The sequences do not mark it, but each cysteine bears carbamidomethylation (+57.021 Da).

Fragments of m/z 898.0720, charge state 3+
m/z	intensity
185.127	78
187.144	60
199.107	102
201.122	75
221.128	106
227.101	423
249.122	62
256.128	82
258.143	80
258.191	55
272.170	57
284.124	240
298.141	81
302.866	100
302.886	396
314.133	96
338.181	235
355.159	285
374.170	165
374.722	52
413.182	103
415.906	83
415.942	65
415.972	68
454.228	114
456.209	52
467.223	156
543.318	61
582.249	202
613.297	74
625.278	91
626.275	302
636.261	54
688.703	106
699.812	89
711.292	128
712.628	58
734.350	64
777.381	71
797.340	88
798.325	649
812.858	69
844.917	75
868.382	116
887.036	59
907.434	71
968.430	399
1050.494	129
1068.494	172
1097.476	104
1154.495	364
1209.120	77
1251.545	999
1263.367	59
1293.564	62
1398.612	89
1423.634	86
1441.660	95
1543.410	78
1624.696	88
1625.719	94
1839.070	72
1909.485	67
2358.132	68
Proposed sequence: LSPEWGPTEAPEFPGEAVSEDEYR
Probability: 0.99
Chemical formula: C120H170N28O43
Error: -1.3 ppm
Intensity explained: 70%
Cleavages seen: 13 of 23
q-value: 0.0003
From protein: Obscurin (Obscn, A2AAJ9)
Measured neutral mass: 2691.194 Da
Order taken from the database: L1-S2, P3-W5, G6-A10, P11-E12, A17-V18, Y23-R24
Annotated peaks: 338.181: y2+, 467.223: y3+, 582.249: y4+, 711.292: y5+, 798.325: y6+, 968.430: y8+, 1097.476: y9+, 1154.495: y10+, 1251.545: y11+, 626.275: y11++, 1398.612: y12+, 699.812: y12++, 1624.696: y14+, 812.858: y14++, 201.122: b2+, 613.297: b5+, 1068.494: b10+, 1441.660: b13+, 1050.494: b10-H2O+, 199.107: int. PT, 227.101: int. PE, 256.128: int. GPT, 258.143: int. AVS, 284.124: int. PGE, 298.141: int. EAP, 314.133: int. SPE, 355.159: int. PGEA, 374.170: int. PEF, 413.182: int. PEW, 454.228: int. PGEAV, 625.278: int. PTEAPE

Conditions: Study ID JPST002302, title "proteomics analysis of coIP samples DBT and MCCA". The sample analysed here came from Mus musculus. The sample: genotype: wild type; treatment: anti-MCCA antibody pull-down. Enzymatic digestion was performed using trypsin. Acquired on Q Exactive with HCD.